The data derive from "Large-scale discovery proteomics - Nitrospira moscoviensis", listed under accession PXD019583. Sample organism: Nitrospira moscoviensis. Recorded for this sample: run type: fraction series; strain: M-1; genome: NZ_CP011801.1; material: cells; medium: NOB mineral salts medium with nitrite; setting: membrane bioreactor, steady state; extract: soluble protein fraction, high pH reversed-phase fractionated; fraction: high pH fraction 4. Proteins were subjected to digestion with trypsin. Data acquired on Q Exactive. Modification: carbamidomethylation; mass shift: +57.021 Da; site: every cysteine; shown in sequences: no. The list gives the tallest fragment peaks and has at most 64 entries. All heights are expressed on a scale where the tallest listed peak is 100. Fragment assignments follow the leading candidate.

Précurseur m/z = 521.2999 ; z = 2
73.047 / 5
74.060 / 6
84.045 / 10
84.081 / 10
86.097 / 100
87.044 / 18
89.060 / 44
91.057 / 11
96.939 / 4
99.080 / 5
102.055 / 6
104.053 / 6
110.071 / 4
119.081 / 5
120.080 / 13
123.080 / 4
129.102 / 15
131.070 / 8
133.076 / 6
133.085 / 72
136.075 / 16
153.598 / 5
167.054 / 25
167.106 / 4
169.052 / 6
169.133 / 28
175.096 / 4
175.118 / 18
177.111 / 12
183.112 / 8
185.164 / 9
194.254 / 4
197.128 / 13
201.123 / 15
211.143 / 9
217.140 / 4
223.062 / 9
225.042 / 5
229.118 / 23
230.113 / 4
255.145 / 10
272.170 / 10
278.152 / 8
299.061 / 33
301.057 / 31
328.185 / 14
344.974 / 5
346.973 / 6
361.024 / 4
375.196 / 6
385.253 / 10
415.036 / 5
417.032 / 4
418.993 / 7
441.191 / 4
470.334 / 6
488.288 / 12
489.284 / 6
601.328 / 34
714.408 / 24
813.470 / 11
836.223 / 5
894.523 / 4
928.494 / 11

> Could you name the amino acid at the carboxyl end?
Arginine, written R.

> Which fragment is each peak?
y1 +R 175.118 | y2 +P 272.170 | y3 +L 385.253 | y5 +SE 601.328 | y6 +L 714.408 | y7 +V 813.470 | b2 +ID 229.118 | b3 +V 328.185 | y2-17 255.145 | a2 201.123 | imm. E-18 84.045 | imm. L/I 86.097 | imm. E 102.055

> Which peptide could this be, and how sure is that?
IDVLSELPR (firm)

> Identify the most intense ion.
mz=86.097; ion=imm. L/I; description=the immonium ion of leucine or isoleucine

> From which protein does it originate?
Malto-oligosyltrehalose synthase (NITMOv2_3876, A0A0K2GH20), residues 631 to 639.